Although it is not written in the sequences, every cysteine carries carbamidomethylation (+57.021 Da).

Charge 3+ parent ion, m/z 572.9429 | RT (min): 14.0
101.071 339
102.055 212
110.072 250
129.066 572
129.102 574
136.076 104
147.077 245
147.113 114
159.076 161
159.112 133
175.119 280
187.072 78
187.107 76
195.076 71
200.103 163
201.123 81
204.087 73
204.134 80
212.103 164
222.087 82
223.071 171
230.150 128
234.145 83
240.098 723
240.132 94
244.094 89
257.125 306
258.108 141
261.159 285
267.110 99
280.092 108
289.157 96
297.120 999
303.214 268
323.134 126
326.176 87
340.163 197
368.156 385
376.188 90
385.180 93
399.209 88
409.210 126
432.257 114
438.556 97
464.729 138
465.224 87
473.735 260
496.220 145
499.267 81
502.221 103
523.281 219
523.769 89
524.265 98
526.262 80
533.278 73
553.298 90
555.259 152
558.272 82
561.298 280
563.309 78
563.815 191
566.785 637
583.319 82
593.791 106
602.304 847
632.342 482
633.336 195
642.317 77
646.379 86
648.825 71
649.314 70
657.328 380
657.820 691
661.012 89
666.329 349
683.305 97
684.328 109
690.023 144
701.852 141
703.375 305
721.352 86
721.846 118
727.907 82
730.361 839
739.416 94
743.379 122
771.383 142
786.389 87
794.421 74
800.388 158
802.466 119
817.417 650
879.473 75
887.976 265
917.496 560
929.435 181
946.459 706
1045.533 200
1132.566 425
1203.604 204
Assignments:
175.119	y1+
303.214	y2+
432.257	y3+
561.298	y4+
632.342	y5+
703.375	y6+
817.417	y7+
409.210	y7++
946.459	y8+
473.735	y8++
1045.533	y9+
1132.566	y10+
566.785	y10++
1203.604	y11+
602.304	y11++
666.329	y12++
701.852	y13++
730.361	y14++
258.108	b2+
800.388	y7-NH3+
929.435	y8-NH3+
464.729	y8-H2O++
465.224	y8-NH3++
558.272	y10-NH3++
593.791	y11-NH3++
657.328	y12-H2O++
657.820	y12-NH3++
721.352	y14-H2O++
721.846	y14-NH3++
240.098	b2-H2O+
297.120	b3-H2O+
368.156	b4-H2O+
496.220	b5-H2O+
102.055	a1+
129.066	int. GA
159.076	int. AS
159.112	int. SV-CO
187.107	int. SV
200.103	int. AQ
244.094	int. EN
257.125	int. QGA
101.071	imm Q
Hits:
1. EQGAQASVENAAEEKR, probability 0.99
Modifications: none
Chemical formula: C68H113N23O29
Theoretical neutral mass: 1715.8075 Da
Mass error: -0.3 ppm
Backbone bonds with an ion: 14 of 15
Observed mass: 1715.807 Da
Order not fixed by the main ion series: E1-Q2

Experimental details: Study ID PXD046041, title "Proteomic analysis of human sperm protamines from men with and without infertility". The origin of the sample is Homo sapiens. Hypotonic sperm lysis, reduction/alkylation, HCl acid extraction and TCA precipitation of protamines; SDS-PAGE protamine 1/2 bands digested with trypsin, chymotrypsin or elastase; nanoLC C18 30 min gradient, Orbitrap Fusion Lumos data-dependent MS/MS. Sample conditions: material: sperm; extract: acid-extracted protamines, gel bands of protamine 1 and 2. The enzyme used for digestion was trypsin. The instrument used was Orbitrap Fusion Lumos.